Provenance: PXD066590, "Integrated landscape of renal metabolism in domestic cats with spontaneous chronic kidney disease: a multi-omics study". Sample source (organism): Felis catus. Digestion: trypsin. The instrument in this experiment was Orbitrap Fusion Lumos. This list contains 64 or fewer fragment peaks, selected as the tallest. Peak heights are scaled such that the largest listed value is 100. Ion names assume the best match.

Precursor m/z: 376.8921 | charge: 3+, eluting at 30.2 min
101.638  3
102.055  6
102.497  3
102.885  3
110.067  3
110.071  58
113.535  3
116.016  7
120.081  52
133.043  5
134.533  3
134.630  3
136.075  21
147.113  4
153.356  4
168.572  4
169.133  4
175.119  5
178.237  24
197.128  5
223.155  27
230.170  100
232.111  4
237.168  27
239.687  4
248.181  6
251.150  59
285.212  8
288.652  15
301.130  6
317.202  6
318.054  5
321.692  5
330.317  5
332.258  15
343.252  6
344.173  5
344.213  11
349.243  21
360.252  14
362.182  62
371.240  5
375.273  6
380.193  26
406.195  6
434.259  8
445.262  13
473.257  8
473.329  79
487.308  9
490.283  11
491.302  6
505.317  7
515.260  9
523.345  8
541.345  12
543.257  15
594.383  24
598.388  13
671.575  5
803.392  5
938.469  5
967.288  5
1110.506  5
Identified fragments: {"y2 +PK[+229.1629]": 473.329, "y2^2": 237.168, "b2 +HL": 251.150, "b3 +E": 380.193, "b4 +Y": 543.257, "b3-H2O": 362.182, "a2": 223.155, "a4": 515.260, "int(LEY)": 406.195, "imm(E)": 102.055, "imm(H)": 110.071, "imm(Y)": 136.075, "intact tag": 230.170}
Peptide matches:
1. HLEYLPK[+229.1629] (80%)
Observed mass: 1127.654 Da